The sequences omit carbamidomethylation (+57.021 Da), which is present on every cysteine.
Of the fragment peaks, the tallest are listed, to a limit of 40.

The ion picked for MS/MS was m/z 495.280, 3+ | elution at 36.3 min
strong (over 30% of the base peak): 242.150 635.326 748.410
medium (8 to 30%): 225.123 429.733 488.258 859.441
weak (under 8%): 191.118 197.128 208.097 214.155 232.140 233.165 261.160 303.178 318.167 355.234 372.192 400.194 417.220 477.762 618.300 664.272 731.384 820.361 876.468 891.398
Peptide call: GAPGKPFVVVEDIR (confidence 0.60)
Neutral mass: 1482.818 Da
Assigned peaks: no ion series assigned
Probably mixed in: LQLFANAGR, charge 2, m/z 495.28; its peaks: 232.140 is y2, 242.150 is b2, 303.178 is y3, 355.234 is b3, 417.220 is y4, 488.258 is y5, 635.326 is y6, 748.410 is y7, 876.468 is y8

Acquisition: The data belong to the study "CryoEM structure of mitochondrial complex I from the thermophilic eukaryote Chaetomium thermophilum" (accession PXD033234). Sample origin: Thermochaetoides thermophila. Recorded for this sample: material: purified mitochondrial complex I. The proteins were cleaved with trypsin. The spectra come from Orbitrap Fusion Lumos, and fragmentation was by HCD.